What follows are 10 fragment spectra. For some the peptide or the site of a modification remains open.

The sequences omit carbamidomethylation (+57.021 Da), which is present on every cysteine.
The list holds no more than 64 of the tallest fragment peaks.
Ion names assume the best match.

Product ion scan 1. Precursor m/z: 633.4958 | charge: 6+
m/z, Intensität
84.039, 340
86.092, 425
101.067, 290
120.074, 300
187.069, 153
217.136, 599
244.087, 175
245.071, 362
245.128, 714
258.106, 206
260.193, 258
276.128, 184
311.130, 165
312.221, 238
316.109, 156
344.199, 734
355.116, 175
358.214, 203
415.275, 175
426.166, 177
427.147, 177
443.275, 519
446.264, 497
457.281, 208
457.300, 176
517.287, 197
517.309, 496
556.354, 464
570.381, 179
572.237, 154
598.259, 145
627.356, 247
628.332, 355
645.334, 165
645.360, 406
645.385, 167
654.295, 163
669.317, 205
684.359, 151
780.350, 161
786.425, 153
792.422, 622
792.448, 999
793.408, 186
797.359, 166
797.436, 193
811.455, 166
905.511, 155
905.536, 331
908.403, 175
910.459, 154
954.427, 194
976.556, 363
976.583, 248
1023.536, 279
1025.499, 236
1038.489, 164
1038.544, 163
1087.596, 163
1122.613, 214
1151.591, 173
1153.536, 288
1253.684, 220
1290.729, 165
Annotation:
| m/z | ion |
|---|---|
| 260.193 | y2 |
| 446.264 | y4 |
| 645.360 | y6 |
| 792.422 | y7 |
| 905.511 | y8 |
| 976.556 | y9 |
| 1151.591 | y32+++ |
| 245.128 | b2 |
| 344.199 | b3 |
| 443.275 | b4 |
| 556.354 | b5 |
| 1253.684 | b11 |
| 627.356 | b11++ |
| 797.436 | b15++ |
| 628.332 | y6-NH3 |
| 1087.596 | y10-NH3 |
| 217.136 | a2 |
| 415.275 | a4 |
ID: MLVVLLQANRDPDAGIDEAQVEQDAQALFQAGELK
How sure: 0.90
Bonds covered: 12 of 34

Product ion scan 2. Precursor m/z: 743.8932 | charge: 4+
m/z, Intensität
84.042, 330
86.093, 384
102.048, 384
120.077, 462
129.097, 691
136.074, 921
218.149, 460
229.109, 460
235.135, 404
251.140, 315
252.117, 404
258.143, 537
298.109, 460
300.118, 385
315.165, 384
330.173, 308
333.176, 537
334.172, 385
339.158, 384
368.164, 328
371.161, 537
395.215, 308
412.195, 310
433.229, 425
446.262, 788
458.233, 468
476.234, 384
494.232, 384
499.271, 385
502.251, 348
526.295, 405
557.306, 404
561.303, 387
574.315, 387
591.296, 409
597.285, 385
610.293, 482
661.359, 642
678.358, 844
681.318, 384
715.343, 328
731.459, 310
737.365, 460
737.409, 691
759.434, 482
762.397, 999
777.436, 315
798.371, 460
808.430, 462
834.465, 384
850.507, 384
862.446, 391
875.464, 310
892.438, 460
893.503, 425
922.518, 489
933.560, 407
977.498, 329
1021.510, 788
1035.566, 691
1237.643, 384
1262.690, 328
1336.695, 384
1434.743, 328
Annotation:
| m/z | ion |
|---|---|
| 218.149 | y2 |
| 333.176 | y3 |
| 446.262 | y4 |
| 574.315 | y5 |
| 1035.566 | y9 |
| 1262.690 | y12 |
| 494.232 | b4 |
| 678.358 | b6 |
| 777.436 | b7 |
| 892.438 | b8 |
| 1021.510 | b9 |
| 1434.743 | b14 |
| 315.165 | y3-H2O |
| 476.234 | b4-H2O |
| 502.251 | b9-H2O++ |
| 610.293 | b12-NH3++ |
| 136.074 | imm Y |
ID: ELNHLAVDEASGVVYLGAVNALYQLDAK
How sure: 0.90
Bonds covered: 12 of 27

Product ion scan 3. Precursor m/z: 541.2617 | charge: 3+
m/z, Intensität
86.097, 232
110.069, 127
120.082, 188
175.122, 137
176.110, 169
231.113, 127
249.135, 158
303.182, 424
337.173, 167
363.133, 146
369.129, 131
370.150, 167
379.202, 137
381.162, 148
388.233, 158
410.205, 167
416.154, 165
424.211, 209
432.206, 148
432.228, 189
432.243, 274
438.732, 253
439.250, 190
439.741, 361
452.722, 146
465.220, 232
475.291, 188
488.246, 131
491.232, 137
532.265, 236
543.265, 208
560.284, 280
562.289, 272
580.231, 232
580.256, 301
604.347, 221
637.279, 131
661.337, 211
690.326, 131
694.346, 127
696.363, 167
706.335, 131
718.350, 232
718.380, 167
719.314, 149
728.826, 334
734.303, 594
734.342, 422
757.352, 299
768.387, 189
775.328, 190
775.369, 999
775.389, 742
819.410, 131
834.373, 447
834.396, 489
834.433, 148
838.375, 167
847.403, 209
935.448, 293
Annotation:
| m/z | ion |
|---|---|
| 175.122 | y1 |
| 303.182 | y3 |
| 432.228 | y4 |
| 560.284 | y5 |
| 661.337 | y6 |
| 718.350 | y7 |
| 775.369 | y8 |
| 465.220 | b4 |
| 580.256 | b5 |
| 734.342 | b7 |
| 847.403 | b8 |
| 424.211 | b8++ |
| 452.722 | b9++ |
| 543.265 | y5-NH3 |
| 757.352 | y8-H2O |
| 706.335 | a7 |
| 86.097 | imm L/I |
| 110.069 | imm H |
ID: AQHQDPGLGGTQEGAR
How sure: 0.99
Bonds covered: 10 of 15

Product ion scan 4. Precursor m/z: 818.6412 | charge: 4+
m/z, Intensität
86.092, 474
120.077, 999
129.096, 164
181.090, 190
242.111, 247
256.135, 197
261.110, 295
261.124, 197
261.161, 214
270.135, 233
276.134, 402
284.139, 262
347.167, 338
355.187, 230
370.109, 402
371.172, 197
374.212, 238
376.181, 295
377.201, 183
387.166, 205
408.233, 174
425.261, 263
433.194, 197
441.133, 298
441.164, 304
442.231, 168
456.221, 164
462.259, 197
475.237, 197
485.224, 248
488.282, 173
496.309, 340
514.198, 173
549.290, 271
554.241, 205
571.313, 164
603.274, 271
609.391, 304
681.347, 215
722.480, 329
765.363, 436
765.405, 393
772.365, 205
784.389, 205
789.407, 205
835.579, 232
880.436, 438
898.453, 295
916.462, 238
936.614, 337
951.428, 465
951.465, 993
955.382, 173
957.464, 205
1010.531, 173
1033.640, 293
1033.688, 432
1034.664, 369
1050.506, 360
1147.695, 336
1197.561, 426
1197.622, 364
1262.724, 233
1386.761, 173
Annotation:
| m/z | ion |
|---|---|
| 462.259 | y4 |
| 549.290 | y5 |
| 765.363 | y7 |
| 951.428 | y9 |
| 1050.506 | y10 |
| 1197.561 | y11 |
| 276.134 | b3 |
| 347.167 | b4 |
| 475.237 | b5 |
| 916.462 | b10 |
| 898.453 | b10-H2O |
| 120.077 | imm F |
ID: AGFAQPSGLSLASEDPWSCLFVADSESSTVR
How sure: 0.90
Bonds covered: 10 of 30

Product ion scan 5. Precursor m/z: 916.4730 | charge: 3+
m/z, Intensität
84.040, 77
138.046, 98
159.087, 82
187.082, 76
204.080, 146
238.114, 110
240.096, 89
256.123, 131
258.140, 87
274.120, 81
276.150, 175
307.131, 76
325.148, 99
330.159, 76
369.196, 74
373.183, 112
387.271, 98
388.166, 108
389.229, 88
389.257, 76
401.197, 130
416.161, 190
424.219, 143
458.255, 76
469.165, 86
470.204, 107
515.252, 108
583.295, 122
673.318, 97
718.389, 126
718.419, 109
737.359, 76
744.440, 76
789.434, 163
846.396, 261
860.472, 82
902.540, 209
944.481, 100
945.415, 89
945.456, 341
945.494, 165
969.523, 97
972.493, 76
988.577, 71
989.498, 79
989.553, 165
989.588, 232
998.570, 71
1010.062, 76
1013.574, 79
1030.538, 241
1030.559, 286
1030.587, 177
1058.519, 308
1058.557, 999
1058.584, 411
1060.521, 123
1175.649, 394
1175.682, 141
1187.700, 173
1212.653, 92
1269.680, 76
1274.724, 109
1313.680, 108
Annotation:
| m/z | ion |
|---|---|
| 276.150 | y2 |
| 718.389 | y6 |
| 789.434 | y7 |
| 989.553 | y9 |
| 1175.649 | y10 |
| 1274.724 | y11 |
| 274.120 | b2 |
| 945.456 | b8 |
| 1058.519 | b9 |
| 737.359 | b13++ |
| 258.140 | y2-H2O |
| 1030.538 | a9 |
| 416.161 | int PGTC |
ID: LCVSDRDVLPGTCVWSIASELIEK
How sure: 0.90
Bonds covered: 9 of 23

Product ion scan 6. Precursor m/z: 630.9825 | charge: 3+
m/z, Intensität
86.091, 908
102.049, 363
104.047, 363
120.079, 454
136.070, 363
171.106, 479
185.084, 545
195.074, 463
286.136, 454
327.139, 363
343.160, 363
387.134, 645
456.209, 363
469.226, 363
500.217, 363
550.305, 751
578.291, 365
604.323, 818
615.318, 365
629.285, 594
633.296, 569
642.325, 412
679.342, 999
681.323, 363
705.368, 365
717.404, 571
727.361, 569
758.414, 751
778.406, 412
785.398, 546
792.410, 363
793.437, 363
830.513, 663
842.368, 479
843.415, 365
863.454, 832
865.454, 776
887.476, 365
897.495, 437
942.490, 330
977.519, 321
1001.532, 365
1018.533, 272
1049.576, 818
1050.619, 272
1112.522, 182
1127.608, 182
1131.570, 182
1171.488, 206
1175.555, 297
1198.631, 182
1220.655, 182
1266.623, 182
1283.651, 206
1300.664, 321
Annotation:
| m/z | ion |
|---|---|
| 550.305 | y4 |
| 679.342 | y5 |
| 792.410 | y6 |
| 863.454 | y7 |
| 1049.576 | y9 |
| 387.134 | b3 |
| 500.217 | b4 |
| 842.368 | b7 |
| 195.074 | b2-CH4SO |
| 343.160 | int ENV |
| 120.079 | imm F |
ID: (pyro)-QM(ox)QLENVSVALEFLDR
How sure: 0.90
Bonds covered: 7 of 15

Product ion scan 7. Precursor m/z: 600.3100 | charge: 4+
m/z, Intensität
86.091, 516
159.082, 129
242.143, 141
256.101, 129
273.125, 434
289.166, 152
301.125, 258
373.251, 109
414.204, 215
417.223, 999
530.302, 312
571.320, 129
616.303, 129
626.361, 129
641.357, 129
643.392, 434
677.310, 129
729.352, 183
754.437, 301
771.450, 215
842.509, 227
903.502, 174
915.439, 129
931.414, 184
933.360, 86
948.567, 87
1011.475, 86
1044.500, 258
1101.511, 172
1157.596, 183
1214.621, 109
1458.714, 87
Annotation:
| m/z | ion |
|---|---|
| 289.166 | y3 |
| 417.223 | y4 |
| 530.302 | y5 |
| 643.392 | y6 |
| 771.450 | y7 |
| 301.125 | b2 |
| 626.361 | y6-NH3 |
ID: NWLLFACHATNEVAQLIQGGR
How sure: 0.90
Bonds covered: 6 of 20

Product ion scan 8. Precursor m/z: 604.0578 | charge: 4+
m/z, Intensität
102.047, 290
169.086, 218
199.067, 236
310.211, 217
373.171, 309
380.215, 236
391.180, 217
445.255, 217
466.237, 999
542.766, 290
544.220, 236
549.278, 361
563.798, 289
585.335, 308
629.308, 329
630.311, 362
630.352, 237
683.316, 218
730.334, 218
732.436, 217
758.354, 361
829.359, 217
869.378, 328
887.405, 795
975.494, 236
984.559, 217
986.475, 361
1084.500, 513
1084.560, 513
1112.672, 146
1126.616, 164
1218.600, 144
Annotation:
| m/z | ion |
|---|---|
| 466.237 | y4 |
| 629.308 | y5 |
| 758.354 | y6 |
| 887.405 | y7 |
| 986.475 | y8 |
| 373.171 | b4 |
| 585.335 | b6 |
| 975.494 | b9 |
| 869.378 | y7-H2O |
ID: SGVEVLFNELEIPVEEYSFGR
How sure: 0.90
Bonds covered: 8 of 20

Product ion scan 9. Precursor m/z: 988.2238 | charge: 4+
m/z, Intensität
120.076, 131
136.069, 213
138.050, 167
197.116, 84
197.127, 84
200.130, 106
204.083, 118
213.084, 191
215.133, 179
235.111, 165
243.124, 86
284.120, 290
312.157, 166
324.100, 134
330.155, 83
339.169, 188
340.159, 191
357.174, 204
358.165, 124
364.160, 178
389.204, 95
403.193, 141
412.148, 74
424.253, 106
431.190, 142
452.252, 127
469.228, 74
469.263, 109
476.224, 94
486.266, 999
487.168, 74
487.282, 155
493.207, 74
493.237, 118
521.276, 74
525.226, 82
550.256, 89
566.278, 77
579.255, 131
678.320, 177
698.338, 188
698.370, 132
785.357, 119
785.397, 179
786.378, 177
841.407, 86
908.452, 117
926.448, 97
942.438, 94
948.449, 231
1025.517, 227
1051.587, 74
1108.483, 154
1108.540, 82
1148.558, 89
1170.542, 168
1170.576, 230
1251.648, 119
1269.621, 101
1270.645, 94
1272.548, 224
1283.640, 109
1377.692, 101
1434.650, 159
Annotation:
| m/z | ion |
|---|---|
| 486.266 | y5 |
| 698.338 | y7 |
| 948.449 | y9 |
| 1108.483 | y10 |
| 357.174 | b3 |
| 339.169 | b3-H2O |
| 452.252 | b4-H2O |
| 1377.692 | b12-H2O |
| 312.157 | int DVP |
| 340.159 | int PGNA |
| 364.160 | int PHE |
| 431.190 | int PDAF |
| 579.255 | int PHESQ |
| 678.320 | int PHESQV |
ID: EINISFIPHESQVYTLDVPDAFYYCYSPDPGNAK
How sure: 0.60

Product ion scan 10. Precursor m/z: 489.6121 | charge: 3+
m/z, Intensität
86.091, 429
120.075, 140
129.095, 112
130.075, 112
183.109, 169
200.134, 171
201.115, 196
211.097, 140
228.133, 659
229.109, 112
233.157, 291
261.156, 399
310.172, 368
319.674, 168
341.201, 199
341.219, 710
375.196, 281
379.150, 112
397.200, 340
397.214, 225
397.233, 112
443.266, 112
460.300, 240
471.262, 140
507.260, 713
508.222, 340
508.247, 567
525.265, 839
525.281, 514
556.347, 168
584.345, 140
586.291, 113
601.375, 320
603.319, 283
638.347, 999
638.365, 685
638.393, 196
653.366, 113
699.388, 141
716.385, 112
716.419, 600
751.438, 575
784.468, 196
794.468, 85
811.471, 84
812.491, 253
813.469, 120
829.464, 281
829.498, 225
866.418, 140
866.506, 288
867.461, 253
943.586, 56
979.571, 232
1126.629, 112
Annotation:
| m/z | ion |
|---|---|
| 310.172 | y2 |
| 397.214 | y3 |
| 525.265 | y4 |
| 638.347 | y5 |
| 319.674 | y5++ |
| 751.438 | y6 |
| 1126.629 | y9 |
| 228.133 | b2 |
| 341.219 | b3 |
| 601.375 | b5 |
| 716.385 | b6 |
| 829.498 | b7 |
| 507.260 | y4-H2O |
| 508.247 | y4-NH3 |
| 471.262 | b4-NH3 |
| 584.345 | b5-NH3 |
| 811.471 | b7-H2O |
ID: LNLFLDLLQSYK
How sure: 0.99
Bonds covered: 8 of 11

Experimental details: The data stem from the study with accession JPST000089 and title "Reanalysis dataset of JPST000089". The specimen is from Homo sapiens. The peptides come from proteins digested with trypsin. The measurements were made on TripleTOF 5600.